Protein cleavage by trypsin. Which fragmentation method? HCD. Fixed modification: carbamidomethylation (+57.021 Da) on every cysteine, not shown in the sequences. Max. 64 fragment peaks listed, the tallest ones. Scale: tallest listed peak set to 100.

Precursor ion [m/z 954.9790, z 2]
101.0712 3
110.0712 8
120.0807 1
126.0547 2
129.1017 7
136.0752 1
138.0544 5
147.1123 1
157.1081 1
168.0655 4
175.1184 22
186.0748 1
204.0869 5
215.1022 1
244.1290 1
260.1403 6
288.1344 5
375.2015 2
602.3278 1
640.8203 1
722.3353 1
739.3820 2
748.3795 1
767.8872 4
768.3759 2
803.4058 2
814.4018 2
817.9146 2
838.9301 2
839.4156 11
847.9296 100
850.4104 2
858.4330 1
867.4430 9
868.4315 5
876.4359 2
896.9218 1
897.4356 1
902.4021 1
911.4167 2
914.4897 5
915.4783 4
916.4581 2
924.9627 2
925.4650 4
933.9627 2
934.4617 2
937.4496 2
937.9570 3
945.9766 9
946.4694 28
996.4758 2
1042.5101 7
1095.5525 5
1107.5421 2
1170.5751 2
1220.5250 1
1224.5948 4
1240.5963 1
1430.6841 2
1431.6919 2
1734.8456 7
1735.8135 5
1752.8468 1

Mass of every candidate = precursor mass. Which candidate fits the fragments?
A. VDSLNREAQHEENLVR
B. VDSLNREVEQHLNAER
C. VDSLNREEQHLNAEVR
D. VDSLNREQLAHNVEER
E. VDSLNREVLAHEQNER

B fits best. Matched b and y ions stand at 7 for A, 16 for B, 7 for C, 8 for D and 9 for E.

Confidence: very high, 99%
Ion assignments:
* 101.0712 = immonium Q
* 110.0712 = immonium H
* 157.1081 = y1-H2O
* 175.1184 = y1
* 215.1022 = b2
* 375.2015 = y3
* 602.3278 = y5
* 739.3820 = y6
* 767.8872 = b13 2+
* 803.4058 = b14 2+
* 814.4018 = b7
* 838.9301 = y14-H2O 2+
* 839.4156 = y14-NH3 2+
* 847.9296 = y14 2+
* 850.4104 = y7-NH3
* 867.4430 = y7
* 896.9218 = y15-NH3 2+
* 945.9766 = precursor-H2O 2+
* 946.4694 = precursor-NH3 2+
* 996.4758 = y8
* 1042.5101 = b9
* 1095.5525 = y9
* 1170.5751 = b10
* 1224.5948 = y10
* 1734.8456 = b15